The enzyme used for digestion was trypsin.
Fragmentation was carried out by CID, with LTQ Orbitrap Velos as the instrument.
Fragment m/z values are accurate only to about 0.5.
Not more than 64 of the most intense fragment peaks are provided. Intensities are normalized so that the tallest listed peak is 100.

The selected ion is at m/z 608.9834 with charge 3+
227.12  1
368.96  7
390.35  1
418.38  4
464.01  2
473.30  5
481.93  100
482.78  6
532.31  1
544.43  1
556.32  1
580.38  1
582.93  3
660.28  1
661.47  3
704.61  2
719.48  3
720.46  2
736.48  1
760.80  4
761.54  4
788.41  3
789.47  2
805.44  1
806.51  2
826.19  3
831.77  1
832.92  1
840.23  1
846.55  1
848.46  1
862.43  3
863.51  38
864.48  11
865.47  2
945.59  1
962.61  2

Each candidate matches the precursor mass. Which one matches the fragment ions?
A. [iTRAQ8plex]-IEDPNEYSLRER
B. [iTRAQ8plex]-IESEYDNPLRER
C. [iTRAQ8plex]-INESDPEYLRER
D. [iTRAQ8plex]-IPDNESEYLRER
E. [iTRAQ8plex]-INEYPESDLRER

Result: C, [iTRAQ8plex]-INESDPEYLRER.

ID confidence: near certain, 99%
Marked peaks:
- y5++, 368.96
- y7, 962.61
- y7++, 481.93
- y9++, 582.93
- y11++, 704.61
- b1, 418.38
- b3, 661.47
- b5, 863.51
- b10++, 761.54
- b11++, 826.19
- y5-NH3, 719.48
- y5-NH3 isotope, 720.46
- b5 isotope, 864.48